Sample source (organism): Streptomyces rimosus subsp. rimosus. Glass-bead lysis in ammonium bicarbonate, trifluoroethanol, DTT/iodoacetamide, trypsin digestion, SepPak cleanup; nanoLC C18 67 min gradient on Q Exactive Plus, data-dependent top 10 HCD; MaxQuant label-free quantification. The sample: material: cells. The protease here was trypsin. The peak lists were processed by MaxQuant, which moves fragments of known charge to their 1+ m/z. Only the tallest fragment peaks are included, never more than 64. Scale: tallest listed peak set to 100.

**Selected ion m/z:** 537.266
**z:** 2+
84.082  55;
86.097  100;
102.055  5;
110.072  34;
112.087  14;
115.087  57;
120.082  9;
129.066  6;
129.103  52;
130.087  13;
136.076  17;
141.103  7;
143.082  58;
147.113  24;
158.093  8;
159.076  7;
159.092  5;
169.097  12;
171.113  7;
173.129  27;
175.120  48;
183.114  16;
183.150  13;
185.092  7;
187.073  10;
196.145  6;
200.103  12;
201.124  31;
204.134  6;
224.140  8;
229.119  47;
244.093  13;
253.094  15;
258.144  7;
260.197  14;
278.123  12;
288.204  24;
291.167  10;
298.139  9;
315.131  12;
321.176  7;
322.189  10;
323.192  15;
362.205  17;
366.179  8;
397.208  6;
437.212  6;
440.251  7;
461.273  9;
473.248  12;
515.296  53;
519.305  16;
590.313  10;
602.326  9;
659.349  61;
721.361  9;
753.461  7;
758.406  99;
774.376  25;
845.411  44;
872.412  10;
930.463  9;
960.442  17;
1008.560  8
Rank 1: LDADGSPATAR (0.99)
Modified residues: none
Calculated monoisotopic mass: 1072.5149 Da
Matched intensity: 36%
Cleavages seen: 7 of 10
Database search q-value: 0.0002
Neutral mass: 1072.517 Da
Order not fixed by the main ion series: P7-A10
Fragment assignments: y1 +R (175.120), y5 (515.296), y6 +S (602.326), y7 +G (659.349), y8 +D (774.376), y9 +A (845.411), y10 +D (960.442), b2 +LD (229.119), y1-NH3 (158.093), y7-H2O²⁺ (321.176), a2 (201.124), ADG internal (244.093), immonium L/I (86.097), immonium R-NH3 (112.087)